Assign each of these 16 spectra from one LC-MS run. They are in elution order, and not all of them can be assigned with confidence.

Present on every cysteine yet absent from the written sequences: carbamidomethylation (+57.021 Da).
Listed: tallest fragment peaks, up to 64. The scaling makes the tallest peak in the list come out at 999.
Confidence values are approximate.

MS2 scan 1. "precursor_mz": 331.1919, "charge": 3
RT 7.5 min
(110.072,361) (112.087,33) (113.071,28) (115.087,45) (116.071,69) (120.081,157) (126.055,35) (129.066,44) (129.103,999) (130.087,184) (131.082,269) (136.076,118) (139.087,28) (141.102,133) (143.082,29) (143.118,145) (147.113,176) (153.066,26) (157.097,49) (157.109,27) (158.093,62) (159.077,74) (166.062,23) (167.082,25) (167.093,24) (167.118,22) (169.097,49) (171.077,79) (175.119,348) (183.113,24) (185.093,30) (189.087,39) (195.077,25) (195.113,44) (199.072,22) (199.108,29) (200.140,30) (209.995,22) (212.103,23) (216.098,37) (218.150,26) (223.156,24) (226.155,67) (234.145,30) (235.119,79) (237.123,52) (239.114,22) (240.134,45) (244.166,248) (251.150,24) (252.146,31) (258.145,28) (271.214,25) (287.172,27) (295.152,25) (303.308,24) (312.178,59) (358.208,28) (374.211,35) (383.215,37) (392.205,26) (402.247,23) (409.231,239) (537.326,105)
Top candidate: KKFTENPK, probability 0.85; or none of these, probability 0.15
Modifications: none
Elemental formula: C45H74N12O13
Theoretical neutral mass: 990.5498 Da
Matched intensity: 36%
Bonds covered: 4 of 7
Protein's organism: Mus musculus
Explained peaks: F immonium 120.081, b2^2 129.103, y1-NH3 130.087, y1 147.113, y2-H2O 226.155, y4-H2O^2 235.119, y2 244.166, y3 358.208

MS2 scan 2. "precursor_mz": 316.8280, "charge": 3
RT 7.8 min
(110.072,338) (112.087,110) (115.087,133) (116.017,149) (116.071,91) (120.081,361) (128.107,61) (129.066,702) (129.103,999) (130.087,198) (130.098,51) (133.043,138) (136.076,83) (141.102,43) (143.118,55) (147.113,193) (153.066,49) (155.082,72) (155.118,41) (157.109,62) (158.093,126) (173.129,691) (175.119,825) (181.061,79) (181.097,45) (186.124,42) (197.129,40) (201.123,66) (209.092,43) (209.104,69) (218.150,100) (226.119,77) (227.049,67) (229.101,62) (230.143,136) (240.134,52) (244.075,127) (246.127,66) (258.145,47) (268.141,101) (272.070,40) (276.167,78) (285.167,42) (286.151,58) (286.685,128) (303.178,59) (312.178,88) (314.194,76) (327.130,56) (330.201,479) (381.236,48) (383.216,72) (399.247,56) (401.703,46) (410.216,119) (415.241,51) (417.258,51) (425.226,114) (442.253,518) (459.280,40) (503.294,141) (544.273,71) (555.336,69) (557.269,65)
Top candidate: ECSIQRR, probability 0.98
Modifications: only the fixed ones
Elemental formula: C36H65N15O13S
Theoretical neutral mass: 947.4607 Da
Matched intensity: 31%
Bonds covered: 5 of 6
Protein's organism: Mus musculus
Explained peaks: R-NH3 immonium 112.087, C(cam) immonium 133.043, y1-H2O 157.109, y1-NH3 158.093, y1 175.119, y3^2 230.143, b2-H2O 272.070, y4^2 286.685, y2-NH3 314.194, y5^2 330.201, y6-NH3^2 401.703, y6^2 410.216, y3-NH3 442.253, y3 459.280, y4-NH3 555.336

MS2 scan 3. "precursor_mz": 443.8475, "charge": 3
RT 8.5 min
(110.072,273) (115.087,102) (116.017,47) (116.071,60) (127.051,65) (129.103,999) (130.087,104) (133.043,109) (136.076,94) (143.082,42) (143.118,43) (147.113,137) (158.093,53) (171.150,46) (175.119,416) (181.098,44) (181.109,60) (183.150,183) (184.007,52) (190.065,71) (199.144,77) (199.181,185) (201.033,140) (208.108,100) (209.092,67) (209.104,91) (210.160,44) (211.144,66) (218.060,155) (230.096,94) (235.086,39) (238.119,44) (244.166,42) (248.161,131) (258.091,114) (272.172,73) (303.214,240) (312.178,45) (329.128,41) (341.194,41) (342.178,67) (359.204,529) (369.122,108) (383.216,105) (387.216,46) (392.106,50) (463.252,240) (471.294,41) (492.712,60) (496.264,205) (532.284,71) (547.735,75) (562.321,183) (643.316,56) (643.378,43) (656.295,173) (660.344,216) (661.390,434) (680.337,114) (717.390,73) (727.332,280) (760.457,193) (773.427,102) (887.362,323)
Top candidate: GCQPCACHPSR, probability 0.99
Modifications: only the fixed ones
Elemental formula: C50H80N20O17S3
Theoretical neutral mass: 1328.5172 Da
Matched intensity: 34%
Bonds covered: 8 of 10
Protein's organism: Mus musculus
Explained peaks: H immonium 110.072, C(cam) immonium 133.043, y1-NH3 158.093, y1 175.119, a2 190.065, b2 218.060, internal PCA 329.128, y3-H2O 341.194, y3-NH3 342.178, y3 359.204, internal CAC 392.106, y8^2 492.712, y4 496.264, y9-H2O^2 547.735, y5 656.295, y6 727.332, y7 887.362
Likely interfering peptide: KVVVSQTK/2 at m/z 444.78, with y1 147.113, y2 248.161, y4 463.252, y5 562.321, y6 661.390, y7 760.457

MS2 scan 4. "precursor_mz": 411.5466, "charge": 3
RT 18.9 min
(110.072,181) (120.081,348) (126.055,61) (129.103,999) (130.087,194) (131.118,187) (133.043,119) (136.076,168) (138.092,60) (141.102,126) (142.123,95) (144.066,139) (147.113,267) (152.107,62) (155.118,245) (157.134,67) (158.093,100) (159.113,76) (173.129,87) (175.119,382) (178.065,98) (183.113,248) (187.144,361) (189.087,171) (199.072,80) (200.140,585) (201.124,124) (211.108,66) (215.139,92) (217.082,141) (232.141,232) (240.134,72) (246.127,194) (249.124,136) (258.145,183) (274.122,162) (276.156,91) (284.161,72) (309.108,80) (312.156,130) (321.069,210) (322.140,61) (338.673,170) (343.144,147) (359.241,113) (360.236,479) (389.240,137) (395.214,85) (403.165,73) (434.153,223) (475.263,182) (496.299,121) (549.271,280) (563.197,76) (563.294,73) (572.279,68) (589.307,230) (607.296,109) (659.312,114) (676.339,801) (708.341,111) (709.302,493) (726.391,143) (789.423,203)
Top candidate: NLDTLSNDKGR, probability 0.99
Modifications: none
Elemental formula: C49H85N17O20
Theoretical neutral mass: 1231.6157 Da
Matched intensity: 31%
Bonds covered: 7 of 10
Protein's organism: Mus musculus
Explained peaks: y1-NH3 158.093, y1 175.119, a2 200.140, b2-NH3 211.108, y2 232.141, y6^2 338.673, y3 360.236, y7^2 395.214, y4 475.263, y5-NH3 572.279, y5 589.307, y6-NH3 659.312, y6 676.339, y7 789.423

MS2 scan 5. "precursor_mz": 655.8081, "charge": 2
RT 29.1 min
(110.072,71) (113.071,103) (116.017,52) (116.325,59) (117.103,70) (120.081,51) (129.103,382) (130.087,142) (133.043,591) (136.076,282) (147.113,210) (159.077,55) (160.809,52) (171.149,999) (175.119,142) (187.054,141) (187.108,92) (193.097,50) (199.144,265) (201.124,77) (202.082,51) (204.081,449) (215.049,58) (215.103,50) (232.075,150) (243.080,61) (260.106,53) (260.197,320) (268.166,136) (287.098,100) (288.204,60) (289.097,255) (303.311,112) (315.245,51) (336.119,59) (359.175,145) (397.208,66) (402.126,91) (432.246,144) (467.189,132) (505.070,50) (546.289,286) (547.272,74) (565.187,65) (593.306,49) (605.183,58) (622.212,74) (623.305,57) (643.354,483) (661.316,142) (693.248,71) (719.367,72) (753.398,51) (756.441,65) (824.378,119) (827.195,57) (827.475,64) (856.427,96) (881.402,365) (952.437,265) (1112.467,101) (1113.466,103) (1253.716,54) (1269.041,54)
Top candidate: VVCAGYDNGDIK, probability 0.99
Modifications: only the fixed ones
Elemental formula: C55H87N15O20S
Theoretical neutral mass: 1309.5973 Da
Matched intensity: 65%
Bonds covered: 9 of 11
Explained peaks: y1-H2O 129.103, y1-NH3 130.087, C(cam) immonium 133.043, Y immonium 136.076, y1 147.113, a2 171.149, b2 199.144, internal CA-CO 204.081, internal CA 232.075, internal VC 260.106, y2 260.197, internal DNG 287.098, internal CAG 289.097, internal GYD 336.119, b3 359.175, internal DNGD 402.126, y4 432.246, y5 546.289, y6 661.316, y7 824.378, y8 881.402, y9 952.437, y10 1112.467, y10+i 1113.466

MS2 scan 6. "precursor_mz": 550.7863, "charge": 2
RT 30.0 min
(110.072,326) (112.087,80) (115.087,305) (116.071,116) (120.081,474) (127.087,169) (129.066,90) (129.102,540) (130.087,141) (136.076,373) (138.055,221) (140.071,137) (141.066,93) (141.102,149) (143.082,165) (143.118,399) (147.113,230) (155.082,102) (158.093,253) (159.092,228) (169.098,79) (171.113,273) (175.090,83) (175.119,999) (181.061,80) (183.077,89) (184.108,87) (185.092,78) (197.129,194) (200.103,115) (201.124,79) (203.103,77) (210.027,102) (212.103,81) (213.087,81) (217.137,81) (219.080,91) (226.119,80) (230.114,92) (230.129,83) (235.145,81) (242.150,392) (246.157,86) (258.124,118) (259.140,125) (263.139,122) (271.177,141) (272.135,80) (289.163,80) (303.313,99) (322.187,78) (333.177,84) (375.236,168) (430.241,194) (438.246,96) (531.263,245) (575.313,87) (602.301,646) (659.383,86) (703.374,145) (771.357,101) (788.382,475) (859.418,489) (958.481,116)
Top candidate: AAVAWANQNR, probability 0.99
Modifications: none
Elemental formula: C47H73N17O14
Theoretical neutral mass: 1099.5523 Da
Matched intensity: 39%
Bonds covered: 7 of 9
Protein's organism: Mus musculus
Explained peaks: R-NH3 immonium 112.087, a2 115.087, b2 143.082, y1-NH3 158.093, W immonium 159.092, y1 175.119, b3 242.150, y2-NH3 272.135, y2 289.163, y4 531.263, y5 602.301, y6-NH3 771.357, y6 788.382, y7 859.418, y8 958.481

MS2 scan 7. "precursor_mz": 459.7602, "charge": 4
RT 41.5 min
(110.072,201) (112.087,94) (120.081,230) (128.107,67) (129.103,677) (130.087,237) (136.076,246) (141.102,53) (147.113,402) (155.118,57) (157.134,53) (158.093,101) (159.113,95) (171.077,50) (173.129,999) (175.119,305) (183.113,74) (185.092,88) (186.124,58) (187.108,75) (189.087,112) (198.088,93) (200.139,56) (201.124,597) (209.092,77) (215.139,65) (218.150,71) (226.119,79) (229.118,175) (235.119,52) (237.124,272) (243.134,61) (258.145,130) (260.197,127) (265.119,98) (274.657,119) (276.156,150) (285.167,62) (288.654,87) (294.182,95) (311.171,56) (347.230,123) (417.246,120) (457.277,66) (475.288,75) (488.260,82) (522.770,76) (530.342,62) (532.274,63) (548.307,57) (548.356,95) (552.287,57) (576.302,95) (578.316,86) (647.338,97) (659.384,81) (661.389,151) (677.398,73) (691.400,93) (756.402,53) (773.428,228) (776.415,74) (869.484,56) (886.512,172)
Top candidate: SLGARPGHAQSLSVQSIK, probability 0.99
Modifications: none
Elemental formula: C78H134N26O25
Theoretical neutral mass: 1835.0013 Da
Matched intensity: 48%
Bonds covered: 9 of 17
Protein's organism: Mus musculus
Explained peaks: H immonium 110.072, R-NH3 immonium 112.087, y1-H2O 129.103, y1-NH3 130.087, y1 147.113, a2 173.129, b2-H2O 183.113, b2 201.124, b3 258.145, y2 260.197, internal GAR 285.167, b4-H2O 311.171, y3 347.230, y4-H2O 457.277, y4 475.288, b10^2 488.260, b11-H2O^2 522.770, y6 661.389, b8 776.415

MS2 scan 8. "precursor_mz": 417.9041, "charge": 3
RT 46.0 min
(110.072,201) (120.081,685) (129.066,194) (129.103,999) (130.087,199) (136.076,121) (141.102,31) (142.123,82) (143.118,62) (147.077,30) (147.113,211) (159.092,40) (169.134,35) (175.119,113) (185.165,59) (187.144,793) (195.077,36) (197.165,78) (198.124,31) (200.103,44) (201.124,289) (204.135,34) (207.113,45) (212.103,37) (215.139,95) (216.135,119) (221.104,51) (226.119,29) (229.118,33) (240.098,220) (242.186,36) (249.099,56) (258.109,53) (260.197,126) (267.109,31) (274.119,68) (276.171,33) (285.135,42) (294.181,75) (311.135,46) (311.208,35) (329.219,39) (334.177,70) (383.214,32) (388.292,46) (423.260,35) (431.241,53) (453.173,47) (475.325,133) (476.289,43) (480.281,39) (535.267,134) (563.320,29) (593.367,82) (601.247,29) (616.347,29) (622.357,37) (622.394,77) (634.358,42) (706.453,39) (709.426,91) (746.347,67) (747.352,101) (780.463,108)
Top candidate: TIEQASFSKLK, probability 0.99
Modifications: none
Elemental formula: C56H94N14O18
Theoretical neutral mass: 1250.6871 Da
Matched intensity: 53%
Bonds covered: 8 of 10
Protein's organism: Mus musculus
Explained peaks: F immonium 120.081, y1-H2O 129.103, y1-NH3 130.087, y1 147.113, a2 187.144, b2 215.139, y2-H2O 242.186, y2 260.197, internal SKL-H2O 311.208, internal SKL 329.219, y3 388.292, y4 475.325, internal FSKL 476.289, y5 622.394, y6 709.426, y7 780.463

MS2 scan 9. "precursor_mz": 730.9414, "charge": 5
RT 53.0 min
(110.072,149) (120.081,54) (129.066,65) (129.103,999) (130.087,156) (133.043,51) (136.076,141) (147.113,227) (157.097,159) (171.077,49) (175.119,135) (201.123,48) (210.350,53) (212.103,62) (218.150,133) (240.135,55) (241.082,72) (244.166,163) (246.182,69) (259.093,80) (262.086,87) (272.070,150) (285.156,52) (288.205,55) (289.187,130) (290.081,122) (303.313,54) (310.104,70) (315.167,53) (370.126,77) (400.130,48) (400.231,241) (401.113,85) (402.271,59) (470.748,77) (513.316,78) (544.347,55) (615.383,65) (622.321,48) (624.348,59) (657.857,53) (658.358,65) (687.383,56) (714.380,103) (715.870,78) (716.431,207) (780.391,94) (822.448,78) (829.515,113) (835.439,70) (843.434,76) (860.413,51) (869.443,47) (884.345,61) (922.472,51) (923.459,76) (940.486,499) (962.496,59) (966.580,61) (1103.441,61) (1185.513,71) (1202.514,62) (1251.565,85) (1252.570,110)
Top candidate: GVQCEEEEEEKKDSGVASTEDSSSSHITAAALAAK, probability 0.90
Modifications: only the fixed ones
Elemental formula: C147H240N42O64S
Theoretical neutral mass: 3649.6537 Da
Matched intensity: 41%
Bonds covered: 12 of 34
Protein's organism: Mus musculus
Explained peaks: H immonium 110.072, a2 129.103, y1-NH3 130.087, C(cam) immonium 133.043, y1 147.113, b2 157.097, y2-NH3 201.123, y2 218.150, b3 285.156, y3 289.187, internal SGVA 315.167, y4 402.271, y6 544.347, y7 615.383, y14^2 657.857, y14^2+i 658.358, y8 716.431, y9 829.515, y10 966.580

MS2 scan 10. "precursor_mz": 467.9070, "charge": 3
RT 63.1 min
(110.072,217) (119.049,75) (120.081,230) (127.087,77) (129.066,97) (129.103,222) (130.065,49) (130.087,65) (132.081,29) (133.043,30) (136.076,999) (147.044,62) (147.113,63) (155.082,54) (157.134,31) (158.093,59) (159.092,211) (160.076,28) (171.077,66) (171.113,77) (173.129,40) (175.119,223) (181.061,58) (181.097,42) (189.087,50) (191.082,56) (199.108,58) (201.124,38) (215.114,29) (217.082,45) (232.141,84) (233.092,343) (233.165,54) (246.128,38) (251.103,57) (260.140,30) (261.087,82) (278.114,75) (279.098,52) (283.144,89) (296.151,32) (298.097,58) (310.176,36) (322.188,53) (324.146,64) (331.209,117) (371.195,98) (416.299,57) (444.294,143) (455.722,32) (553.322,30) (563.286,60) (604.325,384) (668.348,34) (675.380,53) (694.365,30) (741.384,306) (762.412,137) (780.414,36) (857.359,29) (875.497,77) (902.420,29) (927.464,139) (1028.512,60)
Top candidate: TDYFLSSGDKIR, probability 0.99
Modifications: none
Elemental formula: C62H96N16O21
Theoretical neutral mass: 1400.6936 Da
Matched intensity: 30%
Bonds covered: 6 of 11
Protein's organism: Mus musculus
Explained peaks: F immonium 120.081, Y immonium 136.076, y1-NH3 158.093, y1 175.119, a2 189.087, b2 217.082, y3 416.299, y6 675.380, y7 762.412, y8 875.497
Likely interfering peptide: YNPTWHCIVGR/3 at m/z 468.23, with y2 232.141, b2 278.114, y3 331.209, y4 444.294, y5 604.325, y6 741.384, y7 927.464, y8 1028.512

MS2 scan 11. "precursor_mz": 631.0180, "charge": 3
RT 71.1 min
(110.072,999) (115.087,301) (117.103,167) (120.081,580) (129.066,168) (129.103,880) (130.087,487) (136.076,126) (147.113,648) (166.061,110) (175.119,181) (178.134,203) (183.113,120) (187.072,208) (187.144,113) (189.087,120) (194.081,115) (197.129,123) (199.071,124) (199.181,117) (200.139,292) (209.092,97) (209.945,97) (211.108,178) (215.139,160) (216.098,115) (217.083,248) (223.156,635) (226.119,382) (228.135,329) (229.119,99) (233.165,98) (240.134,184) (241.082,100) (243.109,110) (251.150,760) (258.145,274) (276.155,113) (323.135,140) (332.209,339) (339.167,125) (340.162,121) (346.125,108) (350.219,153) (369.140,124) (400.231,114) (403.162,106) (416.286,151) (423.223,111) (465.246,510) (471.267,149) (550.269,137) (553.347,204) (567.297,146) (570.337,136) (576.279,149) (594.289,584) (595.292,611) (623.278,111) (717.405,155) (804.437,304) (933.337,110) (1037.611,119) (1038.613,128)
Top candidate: VQQAGELQNGTLVHGVLK, probability 0.90
Modifications: none
Elemental formula: C82H139N25O26
Theoretical neutral mass: 1890.0323 Da
Matched intensity: 31%
Bonds covered: 5 of 17
Protein's organism: Mus musculus
Explained peaks: H immonium 110.072, y1-H2O 129.103, y1-NH3 130.087, y1 147.113, a2 200.139, b2-NH3 211.108, b2 228.135, b3-NH3 339.167, internal LVH 350.219, y4 416.286, y5 553.347, y10 1037.611, y10+i 1038.613

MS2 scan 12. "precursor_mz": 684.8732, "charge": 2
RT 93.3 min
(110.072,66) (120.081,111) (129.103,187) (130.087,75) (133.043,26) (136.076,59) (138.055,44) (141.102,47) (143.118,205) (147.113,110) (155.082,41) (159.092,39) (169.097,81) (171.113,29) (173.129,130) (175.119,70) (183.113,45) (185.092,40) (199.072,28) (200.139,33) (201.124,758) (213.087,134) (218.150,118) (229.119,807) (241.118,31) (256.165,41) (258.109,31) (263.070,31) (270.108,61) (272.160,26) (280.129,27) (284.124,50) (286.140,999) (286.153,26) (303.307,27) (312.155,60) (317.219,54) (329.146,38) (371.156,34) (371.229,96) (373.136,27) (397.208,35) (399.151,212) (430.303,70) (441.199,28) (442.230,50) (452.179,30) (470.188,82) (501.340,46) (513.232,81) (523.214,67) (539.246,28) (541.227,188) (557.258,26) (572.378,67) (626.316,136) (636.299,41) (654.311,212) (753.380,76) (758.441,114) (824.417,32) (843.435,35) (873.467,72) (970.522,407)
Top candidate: DLGIPDGEAALVAK, probability 0.99
Modifications: none
Elemental formula: C60H101N15O21
Theoretical neutral mass: 1367.7296 Da
Matched intensity: 71%
Bonds covered: 11 of 13
Protein's organism: Mus musculus
Explained peaks: y1-H2O 129.103, y1-NH3 130.087, internal LG-CO 143.118, y1 147.113, internal LG 171.113, internal PD-CO 185.092, y2-H2O 200.139, a2 201.124, internal PD 213.087, y2 218.150, b2 229.119, internal AAL 256.165, internal GEA 258.109, internal PDG 270.108, b3 286.140, y3 317.219, internal GEAA 329.146, internal DGEA 373.136, internal PDGE 399.151, y4 430.303, internal PDGEA 470.188, y5 501.340, internal PDGEAA 541.227, y6 572.378, y8 758.441, y9 873.467, y10 970.522

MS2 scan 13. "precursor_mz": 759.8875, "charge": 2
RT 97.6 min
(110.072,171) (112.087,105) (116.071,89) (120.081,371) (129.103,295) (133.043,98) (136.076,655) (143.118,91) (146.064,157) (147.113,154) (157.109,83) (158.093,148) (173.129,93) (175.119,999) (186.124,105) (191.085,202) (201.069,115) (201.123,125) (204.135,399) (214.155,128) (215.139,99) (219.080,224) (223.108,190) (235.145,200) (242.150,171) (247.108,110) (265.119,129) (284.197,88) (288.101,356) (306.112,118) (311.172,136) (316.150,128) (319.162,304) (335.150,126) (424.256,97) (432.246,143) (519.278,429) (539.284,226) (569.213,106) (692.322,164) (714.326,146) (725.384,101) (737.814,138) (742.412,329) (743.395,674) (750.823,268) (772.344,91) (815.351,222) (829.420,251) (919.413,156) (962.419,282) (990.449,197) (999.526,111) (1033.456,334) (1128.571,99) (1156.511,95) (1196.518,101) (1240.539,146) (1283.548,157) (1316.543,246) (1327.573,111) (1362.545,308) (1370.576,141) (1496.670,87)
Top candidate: LETGAELLSLDSDR, probability 0.60; or TLLM(+15.99)HCRRVCR selected as M+1, probability 0.15; or none of these, probability 0.25
More than one peptide fits the precursor and some of the fragments.
Explained peaks, assuming the first: R-NH3 immonium 112.087, y1-H2O 157.109, y1-NH3 158.093, y1 175.119, a2 215.139, y6 692.322

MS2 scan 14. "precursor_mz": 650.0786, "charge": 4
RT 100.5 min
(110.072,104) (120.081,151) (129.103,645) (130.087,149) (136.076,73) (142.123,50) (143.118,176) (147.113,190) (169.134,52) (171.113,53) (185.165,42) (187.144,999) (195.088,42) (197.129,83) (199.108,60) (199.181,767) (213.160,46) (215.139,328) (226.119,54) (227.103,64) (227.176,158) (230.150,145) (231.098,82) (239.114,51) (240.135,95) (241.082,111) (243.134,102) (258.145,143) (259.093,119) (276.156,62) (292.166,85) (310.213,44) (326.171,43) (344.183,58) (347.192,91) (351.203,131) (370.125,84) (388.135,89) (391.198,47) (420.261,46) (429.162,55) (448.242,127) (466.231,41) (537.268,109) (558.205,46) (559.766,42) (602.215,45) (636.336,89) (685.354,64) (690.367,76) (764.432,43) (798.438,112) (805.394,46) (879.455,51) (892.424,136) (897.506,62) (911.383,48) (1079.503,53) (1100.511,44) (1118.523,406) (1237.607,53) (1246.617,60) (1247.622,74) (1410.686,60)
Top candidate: LITLEEEMTKYKPESDELTAEK, probability 0.90
Modifications: none
Elemental formula: C113H185N25O42S
Theoretical neutral mass: 2596.2830 Da
Matched intensity: 48%
Bonds covered: 10 of 21
Protein's organism: Mus musculus
Explained peaks: y1-H2O 129.103, y1-NH3 130.087, Y immonium 136.076, y1 147.113, a2 199.181, b2 227.176, y2-H2O 258.145, y2 276.156, b3-H2O 310.213, internal TLE-H2O 326.171, internal TLE 344.183, y3 347.192, internal EEE-H2O 370.125, internal EEE 388.135, internal KYK 420.261, internal PESD 429.162, y4 448.242, internal PESDE 558.205, y10^2 559.766, y6 690.367, y7 805.394, y8 892.424, y10-H2O 1100.511, y10 1118.523, y11 1246.617, y11+i 1247.622

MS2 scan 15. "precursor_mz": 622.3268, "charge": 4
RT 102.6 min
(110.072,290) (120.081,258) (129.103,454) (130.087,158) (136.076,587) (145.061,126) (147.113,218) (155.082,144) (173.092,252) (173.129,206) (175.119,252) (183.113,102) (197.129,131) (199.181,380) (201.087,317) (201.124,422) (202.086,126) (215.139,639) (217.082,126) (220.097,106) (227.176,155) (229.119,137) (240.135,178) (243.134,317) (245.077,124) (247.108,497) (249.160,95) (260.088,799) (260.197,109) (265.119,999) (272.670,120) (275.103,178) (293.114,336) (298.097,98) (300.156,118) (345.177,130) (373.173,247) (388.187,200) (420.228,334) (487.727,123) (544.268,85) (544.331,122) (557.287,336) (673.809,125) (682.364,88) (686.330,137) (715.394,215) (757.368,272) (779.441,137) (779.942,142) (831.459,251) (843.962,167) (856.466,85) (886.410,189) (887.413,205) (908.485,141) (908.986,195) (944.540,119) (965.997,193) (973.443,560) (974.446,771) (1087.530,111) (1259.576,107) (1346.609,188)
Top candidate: LEAELDEEKNTVELLTDRVNR, probability 0.90
Modifications: none
Elemental formula: C104H176N30O40
Theoretical neutral mass: 2485.2660 Da
Matched intensity: 18%
Bonds covered: 9 of 20
Protein's organism: Mus musculus
Explained peaks: y1 175.119, a2 215.139, b2 243.134, y4^2 272.670, y4 544.331, b12^2 686.330, y12^2 715.394, y13^2 779.441, y13^2+i 779.942, y14^2 843.962, y7-NH3 856.466, y15^2 908.485, y15^2+i 908.986, y16^2 965.997
Likely interfering peptide: EYLLSGDISEAEHCLK/3 at m/z 621.97, with y1 147.113, y2 260.197, b2 293.114, y3 420.228, y4 557.287, y6 757.368, y7 886.410, y8 973.443

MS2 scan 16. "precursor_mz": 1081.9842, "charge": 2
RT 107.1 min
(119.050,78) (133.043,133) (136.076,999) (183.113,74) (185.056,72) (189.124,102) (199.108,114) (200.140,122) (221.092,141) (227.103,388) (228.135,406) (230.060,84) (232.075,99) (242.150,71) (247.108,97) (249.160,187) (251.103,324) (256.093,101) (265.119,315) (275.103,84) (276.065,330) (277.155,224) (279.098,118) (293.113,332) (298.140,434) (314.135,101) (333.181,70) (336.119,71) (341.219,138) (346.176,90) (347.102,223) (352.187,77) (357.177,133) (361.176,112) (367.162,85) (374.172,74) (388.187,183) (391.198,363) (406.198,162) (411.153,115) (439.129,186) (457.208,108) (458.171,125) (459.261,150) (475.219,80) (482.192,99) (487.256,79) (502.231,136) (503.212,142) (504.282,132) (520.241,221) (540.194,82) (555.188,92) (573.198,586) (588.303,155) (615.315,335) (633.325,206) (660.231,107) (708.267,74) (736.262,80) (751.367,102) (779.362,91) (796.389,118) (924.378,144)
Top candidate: EYLNLYLQDSPEACDYGL, probability 0.90
Modifications: only the fixed ones
Elemental formula: C96H139N21O34S
Theoretical neutral mass: 2161.9514 Da
Matched intensity: 57%
Bonds covered: 8 of 17
Protein's organism: Mus musculus
Explained peaks: C(cam) immonium 133.043, Y immonium 136.076, y2 189.124, a2 265.119, b2-H2O 275.103, b2 293.113, internal PEA 298.140, internal SPE 314.135, internal DYG 336.119, internal LNL 341.219, internal ACD 347.102, y3 352.187, internal LQD 357.177, b3-H2O 388.187, internal YLN 391.198, b3 406.198, internal CDY 439.129, internal PEAC 458.171, b4-H2O 502.231, b4-NH3 503.212, internal YLNL 504.282, b4 520.241, internal PEACD 573.198, b5-H2O 615.315, b5 633.325, internal PEACDY 736.262, b6-NH3 779.362, b6 796.389, y8 924.378

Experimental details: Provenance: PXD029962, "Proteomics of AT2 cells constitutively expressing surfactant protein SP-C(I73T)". In terms of species, the sample is from Mus musculus. The digestion used trypsin. Acquisition: HCD on Q Exactive HF.